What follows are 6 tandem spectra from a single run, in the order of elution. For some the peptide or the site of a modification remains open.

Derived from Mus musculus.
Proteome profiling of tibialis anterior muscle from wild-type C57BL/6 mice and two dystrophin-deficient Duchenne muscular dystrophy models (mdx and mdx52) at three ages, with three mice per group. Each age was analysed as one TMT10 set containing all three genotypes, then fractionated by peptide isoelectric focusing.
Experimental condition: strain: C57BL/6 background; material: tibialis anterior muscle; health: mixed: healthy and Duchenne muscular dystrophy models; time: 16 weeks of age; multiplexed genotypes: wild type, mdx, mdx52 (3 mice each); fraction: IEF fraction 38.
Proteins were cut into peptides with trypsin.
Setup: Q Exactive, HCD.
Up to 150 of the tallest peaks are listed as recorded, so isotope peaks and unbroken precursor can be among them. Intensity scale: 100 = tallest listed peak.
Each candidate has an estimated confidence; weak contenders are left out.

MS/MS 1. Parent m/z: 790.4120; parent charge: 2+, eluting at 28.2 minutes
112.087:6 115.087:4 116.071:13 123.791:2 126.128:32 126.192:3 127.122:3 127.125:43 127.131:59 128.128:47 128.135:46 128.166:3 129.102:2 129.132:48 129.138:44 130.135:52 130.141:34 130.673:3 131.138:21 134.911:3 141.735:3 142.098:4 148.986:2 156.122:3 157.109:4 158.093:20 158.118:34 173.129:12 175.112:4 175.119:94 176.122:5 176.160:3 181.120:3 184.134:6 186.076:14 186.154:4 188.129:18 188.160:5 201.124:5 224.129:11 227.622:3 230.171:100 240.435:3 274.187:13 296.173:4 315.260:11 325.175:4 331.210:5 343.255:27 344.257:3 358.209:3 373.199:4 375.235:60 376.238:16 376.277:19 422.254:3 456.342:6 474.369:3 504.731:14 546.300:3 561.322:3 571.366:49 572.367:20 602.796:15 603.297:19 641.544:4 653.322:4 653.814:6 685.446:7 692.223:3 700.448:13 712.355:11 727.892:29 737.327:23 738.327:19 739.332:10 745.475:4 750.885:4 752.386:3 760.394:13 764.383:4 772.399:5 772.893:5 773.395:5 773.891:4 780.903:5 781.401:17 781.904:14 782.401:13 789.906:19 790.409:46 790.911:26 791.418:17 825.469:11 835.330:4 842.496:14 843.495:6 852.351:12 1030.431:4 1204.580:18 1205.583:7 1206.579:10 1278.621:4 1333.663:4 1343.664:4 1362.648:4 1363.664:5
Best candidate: [TMT6plex]-LLDRDSC[Carbamidomethyl]DTVR as its M+1 isotope
Probability correct: 99%
From protein: Hsp70-binding protein 1 (Hspbp1, Q99P31)
Residues: 193-203
Marked peaks: 230.171 -> intact tag, 175.119 -> y1, 375.235 -> y3, 127.131 -> tag reporter, 130.135 -> tag reporter, 571.366 -> b3, 129.132 -> tag reporter, 128.128 -> tag reporter, 128.135 -> tag reporter, 790.409 -> parent^2+ isotope, 129.138 -> tag reporter, 127.125 -> tag reporter, 130.141 -> tag reporter, 126.128 -> tag reporter, 343.255 -> b1, 790.911 -> parent^2+ 2nd isotope, 737.327 -> y6, 131.138 -> tag reporter, 572.367 -> b3 isotope, 158.093 -> y1-17, 738.327 -> y6 isotope, 789.906 -> parent^2+, 603.297 -> b8^2+ isotope, 1204.580 -> b8, 781.401 -> parent-17^2+, 791.418 -> parent^2+ 3rd isotope, 376.238 -> y3 isotope, 602.796 -> b8^2+, 781.904 -> parent-17^2+ isotope, 842.496 -> b5, 504.731 -> y8^2+, 782.401 -> parent-17^2+ 2nd isotope, 274.187 -> y2, 173.129 -> int. TV-28, 852.351 -> y7, 315.260 -> a1, 825.469 -> b5-17, 739.332 -> y6 2nd isotope, 1206.579 -> b8 2nd isotope, 1205.583 -> b8 isotope, 456.342 -> b2, 843.495 -> b5 isotope, 112.087 -> immonium R-17, 780.903 -> parent-18^2+, 176.122 -> y1 isotope, 201.124 -> int. TV, 157.109 -> y1-18, 653.322 -> b9^2+, 835.330 -> y7-17, 358.209 -> y3-17, 344.257 -> b1 isotope, 127.122 -> tag reporter

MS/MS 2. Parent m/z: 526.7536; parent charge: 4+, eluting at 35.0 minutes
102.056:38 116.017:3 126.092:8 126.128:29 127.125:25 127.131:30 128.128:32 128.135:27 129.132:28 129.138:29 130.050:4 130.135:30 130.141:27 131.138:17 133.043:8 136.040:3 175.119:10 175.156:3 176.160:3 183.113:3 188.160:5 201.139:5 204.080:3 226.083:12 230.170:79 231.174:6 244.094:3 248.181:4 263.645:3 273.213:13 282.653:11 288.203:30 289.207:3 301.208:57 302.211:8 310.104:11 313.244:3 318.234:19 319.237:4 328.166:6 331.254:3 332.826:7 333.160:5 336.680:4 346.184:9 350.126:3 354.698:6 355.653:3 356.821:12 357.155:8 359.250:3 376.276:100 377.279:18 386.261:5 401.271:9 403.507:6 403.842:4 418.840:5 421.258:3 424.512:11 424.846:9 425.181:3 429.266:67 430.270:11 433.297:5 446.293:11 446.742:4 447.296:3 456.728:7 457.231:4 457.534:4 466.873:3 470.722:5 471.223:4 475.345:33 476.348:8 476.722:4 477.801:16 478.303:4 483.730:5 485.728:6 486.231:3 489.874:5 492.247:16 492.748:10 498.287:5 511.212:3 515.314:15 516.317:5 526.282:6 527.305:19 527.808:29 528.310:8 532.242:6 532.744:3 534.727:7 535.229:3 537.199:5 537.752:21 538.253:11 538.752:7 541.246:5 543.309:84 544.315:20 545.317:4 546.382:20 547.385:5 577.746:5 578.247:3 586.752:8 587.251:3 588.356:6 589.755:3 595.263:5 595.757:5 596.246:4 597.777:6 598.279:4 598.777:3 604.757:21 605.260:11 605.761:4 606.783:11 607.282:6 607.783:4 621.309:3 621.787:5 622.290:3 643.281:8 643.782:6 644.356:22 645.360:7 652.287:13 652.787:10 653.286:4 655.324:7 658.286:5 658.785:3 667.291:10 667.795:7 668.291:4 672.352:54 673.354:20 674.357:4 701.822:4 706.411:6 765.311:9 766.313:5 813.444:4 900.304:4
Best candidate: [TMT6plex]-AQNEVGSDAC[Carbamidomethyl]VC[Carbamidomethyl]AVK[TMT6plex], carrying a calcium ion in place of two protons (+37.947 Da) at an undetermined site
Probability correct: 90%
From protein: Titin (Ttn, A2ASS6)
Residues: 6479-6493
Marked peaks: 376.276 -> y1, 543.309 -> b3, 230.170 -> intact tag, 429.266 -> b2, 301.208 -> b1, 672.352 -> b4, 102.056 -> immonium E, 475.345 -> y2, 128.128 -> tag reporter, 127.131 -> tag reporter, 130.135 -> tag reporter, 126.128 -> tag reporter, 129.138 -> tag reporter, 129.132 -> tag reporter, 130.141 -> tag reporter, 128.135 -> tag reporter, 127.125 -> tag reporter, 644.356 -> a4, 546.382 -> y3, 544.315 -> b3 isotope, 673.354 -> b4 isotope, 377.279 -> y1 isotope, 131.138 -> tag reporter, 515.314 -> a3, 273.213 -> a1, 226.083 -> int. NE-18, 430.270 -> b2 isotope, 667.291 -> y10^2+, 401.271 -> a2, 302.211 -> b1 isotope, 476.348 -> y2 isotope, 133.043 -> immonium C(cam), 586.752 -> y8-17^2+, 645.360 -> a4 isotope, 667.795 -> y10^2+ isotope, 655.324 -> b4-17, 706.411 -> y4, 231.174 -> intact tag isotope, 516.317 -> a3 isotope, 595.263 -> y8^2+, 547.385 -> y3 isotope, 658.286 -> y10-18^2+, 674.357 -> b4 2nd isotope, 668.291 -> y10^2+ 2nd isotope, 471.223 -> int. QNEV, 545.317 -> b3 2nd isotope, 359.250 -> y1-17, 587.251 -> y8-17^2+ isotope, 658.785 -> y10-18^2+ isotope, 244.094 -> int. NE

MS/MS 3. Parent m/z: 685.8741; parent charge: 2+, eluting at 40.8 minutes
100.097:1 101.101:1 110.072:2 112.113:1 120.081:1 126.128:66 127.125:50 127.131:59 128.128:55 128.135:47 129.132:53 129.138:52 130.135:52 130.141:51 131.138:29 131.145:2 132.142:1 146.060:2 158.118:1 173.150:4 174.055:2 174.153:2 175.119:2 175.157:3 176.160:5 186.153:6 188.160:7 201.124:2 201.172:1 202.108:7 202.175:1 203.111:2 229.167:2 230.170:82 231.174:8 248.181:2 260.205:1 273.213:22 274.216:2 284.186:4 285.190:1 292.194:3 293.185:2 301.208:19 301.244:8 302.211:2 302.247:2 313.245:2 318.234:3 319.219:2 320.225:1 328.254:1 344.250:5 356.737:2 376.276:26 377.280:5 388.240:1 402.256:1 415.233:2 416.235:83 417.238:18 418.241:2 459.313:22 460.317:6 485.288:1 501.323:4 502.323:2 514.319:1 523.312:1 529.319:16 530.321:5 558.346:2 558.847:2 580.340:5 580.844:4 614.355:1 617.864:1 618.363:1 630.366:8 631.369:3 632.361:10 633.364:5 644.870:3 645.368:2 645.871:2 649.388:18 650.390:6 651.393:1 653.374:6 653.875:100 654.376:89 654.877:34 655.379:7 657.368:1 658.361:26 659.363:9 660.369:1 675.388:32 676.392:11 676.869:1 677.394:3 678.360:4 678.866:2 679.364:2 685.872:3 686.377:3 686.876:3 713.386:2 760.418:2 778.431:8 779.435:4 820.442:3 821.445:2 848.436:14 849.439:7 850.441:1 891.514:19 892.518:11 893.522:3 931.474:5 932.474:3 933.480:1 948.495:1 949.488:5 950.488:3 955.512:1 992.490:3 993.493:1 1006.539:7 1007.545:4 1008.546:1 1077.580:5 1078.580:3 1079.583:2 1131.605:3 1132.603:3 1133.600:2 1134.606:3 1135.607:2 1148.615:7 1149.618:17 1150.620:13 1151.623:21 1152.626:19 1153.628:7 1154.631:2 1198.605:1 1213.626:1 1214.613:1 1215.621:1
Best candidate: [TMT6plex]-ADLEW[Trp->Kynurenin]M[Oxidation]K[TMT6plex]
Probability correct: 90%
From protein: Nebulin (Neb, A0A571BF58)
Residues: 3624-3630
Marked peaks: 653.875 -> parent-64^2+, 654.376 -> parent-64^2+ isotope, 416.235 -> b2, 230.170 -> intact tag, 126.128 -> tag reporter, 127.131 -> tag reporter, 128.128 -> tag reporter, 129.132 -> tag reporter, 129.138 -> tag reporter, 130.135 -> tag reporter, 130.141 -> tag reporter, 127.125 -> tag reporter, 128.135 -> tag reporter, 654.877 -> parent-64^2+ 2nd isotope, 131.138 -> tag reporter, 376.276 -> y1, 658.361 -> b4, 273.213 -> a1, 459.313 -> y2-64, 301.208 -> b1, 891.514 -> y5-64, 649.388 -> y3-64, 417.238 -> b2 isotope, 529.319 -> b3, 848.436 -> b5, 892.518 -> y5-64 isotope, 659.363 -> b4 isotope, 778.431 -> y4-64, 630.366 -> a4, 231.174 -> intact tag isotope, 655.379 -> parent-64^2+ 3rd isotope, 849.439 -> b5 isotope, 1006.539 -> y6-64, 650.390 -> y3-64 isotope, 460.317 -> y2-64 isotope, 377.280 -> y1 isotope, 530.321 -> b3 isotope, 931.474 -> b6-64, 1007.545 -> y6-64 isotope, 779.435 -> y4-64 isotope, 501.323 -> a3, 686.377 -> parent^2+ isotope, 685.872 -> parent^2+, 631.369 -> a4 isotope, 932.474 -> b6-64 isotope, 893.522 -> y5-64 2nd isotope, 820.442 -> a5, 686.876 -> parent^2+ 2nd isotope, 418.241 -> b2 2nd isotope, 302.211 -> b1 isotope, 274.216 -> a1 isotope, 131.145 -> tag reporter, 502.323 -> a3 isotope, 821.445 -> a5 isotope, 713.386 -> y3, 660.369 -> b4 2nd isotope, 651.393 -> y3-64 2nd isotope, 388.240 -> a2, 132.142 -> tag reporter isotope, 1008.546 -> y6-64 2nd isotope, 676.869 -> parent-18^2+, 933.480 -> b6-64 2nd isotope, 850.441 -> b5 2nd isotope, 955.512 -> y5, 523.312 -> y2

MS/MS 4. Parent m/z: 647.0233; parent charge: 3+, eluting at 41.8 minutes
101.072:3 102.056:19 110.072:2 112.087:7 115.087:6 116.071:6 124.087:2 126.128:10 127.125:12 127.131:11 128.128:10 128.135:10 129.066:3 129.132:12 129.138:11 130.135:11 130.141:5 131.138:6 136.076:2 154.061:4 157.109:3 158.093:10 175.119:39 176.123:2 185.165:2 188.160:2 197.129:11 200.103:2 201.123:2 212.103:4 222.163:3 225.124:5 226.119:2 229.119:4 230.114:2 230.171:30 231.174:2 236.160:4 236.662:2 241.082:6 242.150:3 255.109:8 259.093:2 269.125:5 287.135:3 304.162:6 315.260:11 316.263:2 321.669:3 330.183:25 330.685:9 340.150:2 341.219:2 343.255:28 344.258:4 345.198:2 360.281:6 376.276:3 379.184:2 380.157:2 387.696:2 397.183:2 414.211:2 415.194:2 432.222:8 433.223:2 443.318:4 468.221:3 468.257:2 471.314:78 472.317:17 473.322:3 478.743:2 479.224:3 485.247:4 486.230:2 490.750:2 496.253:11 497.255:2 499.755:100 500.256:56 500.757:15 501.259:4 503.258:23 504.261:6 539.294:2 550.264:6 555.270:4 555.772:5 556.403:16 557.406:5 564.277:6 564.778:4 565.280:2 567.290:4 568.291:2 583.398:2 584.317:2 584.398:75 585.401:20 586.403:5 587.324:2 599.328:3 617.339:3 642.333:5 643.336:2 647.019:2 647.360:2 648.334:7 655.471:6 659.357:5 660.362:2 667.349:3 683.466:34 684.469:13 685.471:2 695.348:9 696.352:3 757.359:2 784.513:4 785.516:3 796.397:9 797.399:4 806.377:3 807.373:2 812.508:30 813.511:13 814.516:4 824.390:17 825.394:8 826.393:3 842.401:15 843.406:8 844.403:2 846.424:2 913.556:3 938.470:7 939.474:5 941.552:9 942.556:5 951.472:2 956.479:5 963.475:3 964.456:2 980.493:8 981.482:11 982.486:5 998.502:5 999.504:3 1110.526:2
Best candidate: [TMT6plex]-IQLVEEE[Dehydrated]LDRAQER
Probability correct: 75%
Other candidates: [TMT6plex]-IQLVEEELD[Dehydrated]RAQER (prob. 10%)
Marked peaks for the leading candidate: 499.755 -> y8^2+, 471.314 -> b2, 584.398 -> b3, 500.256 -> y8^2+ isotope, 175.119 -> y1, 683.466 -> b4, 812.508 -> b5, 230.171 -> intact tag, 343.255 -> b1, 330.183 -> y5^2+, 503.258 -> y4, 585.401 -> b3 isotope, 102.056 -> immonium E, 472.317 -> b2 isotope, 556.403 -> a3, 500.757 -> y8^2+ 2nd isotope, 813.511 -> b5 isotope, 684.469 -> b4 isotope, 129.132 -> tag reporter, 127.125 -> tag reporter, 129.138 -> tag reporter, 130.135 -> tag reporter, 127.131 -> tag reporter, 197.129 -> int. E[Dehydrated]L-28, 496.253 -> int. E[Dehydrated]LDR, 981.482 -> y8-17, 315.260 -> a1, 128.135 -> tag reporter, 158.093 -> y1-17, 128.128 -> tag reporter, 126.128 -> tag reporter, 330.685 -> y5^2+ isotope, 941.552 -> b6, 980.493 -> y8-18, 432.222 -> y3, 112.087 -> immonium R-17, 564.277 -> y9^2+, 504.261 -> y4 isotope, 304.162 -> y2, 241.082 -> int. EE[Dehydrated], 655.471 -> a4, 131.138 -> tag reporter, 642.333 -> y5-17, 659.357 -> y5, 555.772 -> y9-18^2+ isotope, 557.406 -> a3 isotope, 225.124 -> int. E[Dehydrated]L, 982.486 -> y8-17 isotope, 130.141 -> tag reporter, 586.403 -> b3 2nd isotope, 998.502 -> y8, 942.556 -> b6 isotope, 784.513 -> a5, 485.247 -> y4-18, 443.318 -> a2, 555.270 -> y9-18^2+, 564.778 -> y9^2+ isotope, 814.516 -> b5 2nd isotope, 229.119 -> int. VE, 501.259 -> y8^2+ 3rd isotope, 344.258 -> b1 isotope, 999.504 -> y8 isotope, 157.109 -> y1-18, 913.556 -> a6, 287.135 -> y2-17, 785.516 -> a5 isotope, 242.150 -> int. QL, 101.072 -> immonium Q, 321.669 -> y5-17^2+, 473.322 -> b2 2nd isotope, 415.194 -> y3-17, 757.359 -> y6-17, 176.123 -> y1 isotope, 647.019 -> parent^3+, 497.255 -> int. E[Dehydrated]LDR isotope, 1110.526 -> y9-17, 231.174 -> intact tag isotope, 340.150 -> int. E[Dehydrated]LD, 643.336 -> y5-17 isotope, 259.093 -> int. EE, 341.219 -> int. QLV, 490.750 -> y8-18^2+, 433.223 -> y3 isotope, 685.471 -> b4 2nd isotope, 201.123 -> int. VE-28, 379.184 -> y6-17^2+, 200.103 -> int. AQ, 414.211 -> y3-18, 486.230 -> y4-17, 316.263 -> a1 isotope, 565.280 -> y9^2+ 2nd isotope, 387.696 -> y6^2+, 660.362 -> y5 isotope

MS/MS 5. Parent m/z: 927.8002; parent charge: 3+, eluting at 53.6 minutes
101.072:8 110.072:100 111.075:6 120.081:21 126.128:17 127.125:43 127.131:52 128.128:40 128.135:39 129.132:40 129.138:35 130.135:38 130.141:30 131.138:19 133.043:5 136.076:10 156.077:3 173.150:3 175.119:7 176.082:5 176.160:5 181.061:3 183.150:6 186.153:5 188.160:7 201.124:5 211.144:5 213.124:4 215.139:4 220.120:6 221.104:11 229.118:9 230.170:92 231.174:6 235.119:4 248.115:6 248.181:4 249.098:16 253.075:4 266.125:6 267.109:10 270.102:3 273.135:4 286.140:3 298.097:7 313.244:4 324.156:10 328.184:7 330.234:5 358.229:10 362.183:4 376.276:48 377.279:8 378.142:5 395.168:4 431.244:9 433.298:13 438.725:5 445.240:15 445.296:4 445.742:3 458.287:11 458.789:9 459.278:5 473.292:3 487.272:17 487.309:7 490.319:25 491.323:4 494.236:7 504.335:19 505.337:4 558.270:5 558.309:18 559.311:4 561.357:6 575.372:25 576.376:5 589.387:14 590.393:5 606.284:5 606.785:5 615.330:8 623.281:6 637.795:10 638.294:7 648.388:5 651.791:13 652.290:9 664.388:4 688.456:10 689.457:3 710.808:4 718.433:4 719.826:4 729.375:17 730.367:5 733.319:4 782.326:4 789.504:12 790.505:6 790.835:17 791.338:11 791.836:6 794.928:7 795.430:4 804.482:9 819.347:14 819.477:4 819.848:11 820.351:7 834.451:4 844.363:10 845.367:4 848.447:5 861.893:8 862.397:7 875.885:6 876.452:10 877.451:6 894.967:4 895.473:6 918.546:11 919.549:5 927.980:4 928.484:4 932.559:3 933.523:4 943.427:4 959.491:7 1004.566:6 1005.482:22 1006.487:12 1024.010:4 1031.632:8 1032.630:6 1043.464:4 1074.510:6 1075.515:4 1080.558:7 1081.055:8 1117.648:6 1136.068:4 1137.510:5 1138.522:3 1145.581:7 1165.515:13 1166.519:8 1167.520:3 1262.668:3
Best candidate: [TMT6plex]-QEQNFEC[Carbamidomethyl]HYN[Deamidated]GILETLAQK[TMT6plex]
Probability correct: 98%
From protein: Fibronectin type III and SPRY domain-containing protein 2 (Fsd2, Q8BZ52)
Residues: 218-236
Marked peaks: 110.072 -> immonium H, 230.170 -> intact tag, 127.131 -> tag reporter, 376.276 -> y1, 127.125 -> tag reporter, 129.132 -> tag reporter, 128.128 -> tag reporter, 128.135 -> tag reporter, 130.135 -> tag reporter, 129.138 -> tag reporter, 130.141 -> tag reporter, 575.372 -> y3, 1005.482 -> b6, 120.081 -> immonium F, 131.138 -> tag reporter, 504.335 -> y2, 487.272 -> b2, 729.375 -> b4, 126.128 -> tag reporter, 790.835 -> b10^2+, 819.347 -> b11^2+, 651.791 -> b8^2+, 1165.515 -> b7, 1006.487 -> b6 isotope, 789.504 -> y5, 791.338 -> b10^2+ isotope, 918.546 -> y6, 819.848 -> b11^2+ isotope, 358.229 -> b1, 688.456 -> y4, 136.076 -> immonium Y, 652.290 -> b8^2+ isotope, 1031.632 -> y7, 377.279 -> y1 isotope, 101.072 -> immonium Q, 615.330 -> b3, 1166.519 -> b7 isotope, 820.351 -> b11^2+ 2nd isotope, 487.309 -> y2-17, 298.097 -> int. C[Carbamidomethyl]H, 1032.630 -> y7 isotope, 231.174 -> intact tag isotope, 790.505 -> y5 isotope, 111.075 -> immonium H isotope, 791.836 -> b10^2+ 2nd isotope, 875.885 -> b12^2+, 576.376 -> y3 isotope, 330.234 -> a1, 459.278 -> a2, 133.043 -> immonium C(cam), 919.549 -> y6 isotope, 505.337 -> y2 isotope, 733.319 -> b9^2+, 215.139 -> int. TL, 782.326 -> b10-17^2+, 270.102 -> int. C[Carbamidomethyl]H-28, 1167.520 -> b7 2nd isotope, 689.457 -> y4 isotope, 286.140 -> int. N[Deamidated]GI

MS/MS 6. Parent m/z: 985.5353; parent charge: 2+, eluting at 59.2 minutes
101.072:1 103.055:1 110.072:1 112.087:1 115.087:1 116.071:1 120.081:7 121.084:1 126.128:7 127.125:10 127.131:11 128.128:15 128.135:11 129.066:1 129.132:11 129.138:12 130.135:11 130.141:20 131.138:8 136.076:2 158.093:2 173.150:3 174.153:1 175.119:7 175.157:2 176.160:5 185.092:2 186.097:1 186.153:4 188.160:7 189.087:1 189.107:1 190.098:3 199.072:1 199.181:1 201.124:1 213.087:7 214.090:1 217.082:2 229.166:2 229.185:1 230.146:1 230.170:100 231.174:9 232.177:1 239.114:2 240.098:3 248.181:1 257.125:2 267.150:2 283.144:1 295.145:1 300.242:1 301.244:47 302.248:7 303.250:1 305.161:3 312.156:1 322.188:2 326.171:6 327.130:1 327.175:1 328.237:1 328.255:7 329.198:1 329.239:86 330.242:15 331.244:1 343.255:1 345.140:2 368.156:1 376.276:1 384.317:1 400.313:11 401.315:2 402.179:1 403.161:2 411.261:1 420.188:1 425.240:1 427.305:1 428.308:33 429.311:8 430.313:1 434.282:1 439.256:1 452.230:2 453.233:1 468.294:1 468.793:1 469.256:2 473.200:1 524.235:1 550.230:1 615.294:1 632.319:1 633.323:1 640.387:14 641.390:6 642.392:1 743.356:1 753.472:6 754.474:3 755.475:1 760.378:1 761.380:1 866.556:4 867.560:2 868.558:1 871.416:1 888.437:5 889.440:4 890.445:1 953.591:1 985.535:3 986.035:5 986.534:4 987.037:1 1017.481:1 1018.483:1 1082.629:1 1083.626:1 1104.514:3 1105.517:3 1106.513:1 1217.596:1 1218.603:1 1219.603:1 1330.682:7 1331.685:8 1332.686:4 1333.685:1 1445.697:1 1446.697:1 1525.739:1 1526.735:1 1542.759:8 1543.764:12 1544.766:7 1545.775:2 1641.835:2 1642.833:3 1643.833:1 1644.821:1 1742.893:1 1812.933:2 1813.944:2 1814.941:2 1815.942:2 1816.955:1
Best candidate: [TMT6plex]-VVPDLISEQQYFFR
Probability correct: 99%
From protein: Titin (Ttn, A2ASS6)
Residues: 17760-17773
Marked peaks: 230.170 -> intact tag, 329.239 -> b1, 301.244 -> a1, 428.308 -> b2, 130.141 -> tag reporter, 330.242 -> b1 isotope, 128.128 -> tag reporter, 640.387 -> b4, 129.138 -> tag reporter, 1543.764 -> y12 isotope, 130.135 -> tag reporter, 128.135 -> tag reporter, 129.132 -> tag reporter, 127.131 -> tag reporter, 400.313 -> a2, 127.125 -> tag reporter, 231.174 -> intact tag isotope, 1331.685 -> y10 isotope, 429.311 -> b2 isotope, 131.138 -> tag reporter, 1542.759 -> y12, 213.087 -> int. PD, 1544.766 -> y12 2nd isotope, 1330.682 -> y10, 126.128 -> tag reporter, 302.248 -> a1 isotope, 120.081 -> immonium F, 175.119 -> y1, 326.171 -> int. PDL, 641.390 -> b4 isotope, 753.472 -> b5, 986.035 -> parent^2+ isotope, 888.437 -> y6, 866.556 -> b6, 1332.686 -> y10 2nd isotope, 986.534 -> parent^2+ 2nd isotope, 889.440 -> y6 isotope, 754.474 -> b5 isotope, 985.535 -> parent^2+, 1104.514 -> y8, 1105.517 -> y8 isotope, 1642.833 -> y13 isotope, 305.161 -> y2-17, 136.076 -> immonium Y, 257.125 -> int. QQ, 158.093 -> y1-17, 867.560 -> b6 isotope, 401.315 -> a2 isotope, 267.150 -> int. FF-28, 217.082 -> int. SE, 1545.775 -> y12 3rd isotope, 1641.835 -> y13, 469.256 -> y3, 322.188 -> y2, 345.140 -> int. SEQ, 185.092 -> int. PD-28, 452.230 -> y3-17, 331.244 -> b1 2nd isotope, 327.175 -> int. PDL isotope, 439.256 -> int. PDLI, 632.319 -> y4, 473.200 -> int. SEQQ, 1218.603 -> y9 isotope, 871.416 -> y6-17, 101.072 -> immonium Q, 1217.596 -> y9, 1643.833 -> y13 2nd isotope, 1446.697 -> y11 isotope, 312.156 -> int. VPD, 642.392 -> b4 2nd isotope, 953.591 -> b7, 1106.513 -> y8 2nd isotope, 214.090 -> int. PD isotope, 1017.481 -> y7, 430.313 -> b2 2nd isotope, 987.037 -> parent^2+ 3rd isotope, 868.558 -> b6 2nd isotope, 201.124 -> int. IS, 760.378 -> y5, 189.087 -> int. SE-28, 112.087 -> immonium R-17, 1082.629 -> b8, 1333.685 -> y10 3rd isotope, 1526.735 -> y12-17 isotope, 420.188 -> int. QQY, 633.323 -> y4 isotope, 295.145 -> int. FF, 890.445 -> y6 2nd isotope, 1219.603 -> y9 2nd isotope, 1018.483 -> y7 isotope, 615.294 -> y4-17, 1445.697 -> y11, 1083.626 -> b8 isotope, 1525.739 -> y12-17, 303.250 -> a1 2nd isotope, 199.072 -> int. SE-18, 755.475 -> b5 2nd isotope, 453.233 -> y3-17 isotope, 743.356 -> y5-17, 232.177 -> intact tag 2nd isotope, 425.240 -> int. VPDL, 327.130 -> int. SEQ-18, 121.084 -> immonium F isotope